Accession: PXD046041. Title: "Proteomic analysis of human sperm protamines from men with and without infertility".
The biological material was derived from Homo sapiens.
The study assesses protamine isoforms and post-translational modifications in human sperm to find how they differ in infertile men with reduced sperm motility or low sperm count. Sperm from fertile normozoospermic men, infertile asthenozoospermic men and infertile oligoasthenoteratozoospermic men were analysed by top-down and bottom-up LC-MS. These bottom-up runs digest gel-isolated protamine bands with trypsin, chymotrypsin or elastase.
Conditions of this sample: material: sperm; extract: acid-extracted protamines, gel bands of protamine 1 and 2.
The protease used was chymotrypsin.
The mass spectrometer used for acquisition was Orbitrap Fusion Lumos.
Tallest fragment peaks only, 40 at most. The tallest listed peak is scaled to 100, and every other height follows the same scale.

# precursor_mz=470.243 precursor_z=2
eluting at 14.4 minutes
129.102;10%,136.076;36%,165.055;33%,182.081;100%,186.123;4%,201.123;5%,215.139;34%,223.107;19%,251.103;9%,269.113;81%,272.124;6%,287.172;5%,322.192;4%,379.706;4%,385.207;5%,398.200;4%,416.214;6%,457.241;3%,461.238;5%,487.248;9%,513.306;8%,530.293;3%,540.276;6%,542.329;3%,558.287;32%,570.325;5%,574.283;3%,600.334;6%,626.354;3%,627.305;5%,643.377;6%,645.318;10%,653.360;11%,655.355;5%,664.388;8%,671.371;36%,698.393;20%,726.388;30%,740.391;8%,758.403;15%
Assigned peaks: {"y1 +Y": 182.081, "y2 +S": 269.113, "b3 +TGK": 287.172, "b4 +E": 416.214, "b5 +A": 487.248, "b6 +A": 558.287, "b7 +L": 671.371, "b8 +S": 758.403, "b8^2": 379.706, "y2-18": 251.103, "b4-18": 398.200, "b6-18": 540.276, "b7-18": 653.360, "b8-18": 740.391, "a6": 530.293, "a7": 643.377, "precursor-18^2": 461.238, "int GK": 186.123, "int LS": 201.123, "int EAA": 272.124, "int EAAL": 385.207, "immonium Y": 136.076}
Proposed peptide: TGKEAALSY (prob. 99%)
Mods: none
Molecular formula: C41H66N10O15
Share of listed intensity explained: 65%
Bond coverage: 6 of 8
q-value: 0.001
Neutral mass: 938.471 Da
Cleavage: one end was not made by the enzyme
Residues the ladder does not order: T1-K3